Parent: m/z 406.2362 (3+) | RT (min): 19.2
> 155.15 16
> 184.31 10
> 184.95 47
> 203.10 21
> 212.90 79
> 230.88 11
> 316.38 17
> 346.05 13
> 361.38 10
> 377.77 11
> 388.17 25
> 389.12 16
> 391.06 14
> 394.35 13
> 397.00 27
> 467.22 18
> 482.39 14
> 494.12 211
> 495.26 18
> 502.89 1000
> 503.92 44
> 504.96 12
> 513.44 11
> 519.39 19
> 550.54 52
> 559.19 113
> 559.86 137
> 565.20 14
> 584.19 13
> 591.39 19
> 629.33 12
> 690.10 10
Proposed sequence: VLADKVSLSER
Assignment confidence: 0.99
Other candidates: -
Calculated mass: 1215.6823 Da; Backbone bonds with an ion: 2 of 10; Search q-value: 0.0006; Protein match: Central glycolytic genes regulator (C8U37_105160, A0A2T5IN62); Location: 39-49; Observed mass: 1215.687 Da; Order not shown by the fragments: A3-R11
Marked peaks: 184.95 is a2+, 212.90 is b2+, 494.12 is y9-NH3++ or y9-H2O++, 502.89 is y9++, 559.19 is y10++

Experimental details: The sample material stems from Trichococcus patagoniensis. Sample details: strain: DSM 18806T; material: cells; treatment: growth at 0 °C; extract: French press lysate, in-gel tryptic digest; fraction: gel slice c. The protease here was trypsin. The spectra come from LTQ Orbitrap, and fragmentation was by CID. MS2 resolution: low (0.5 m/z tolerance).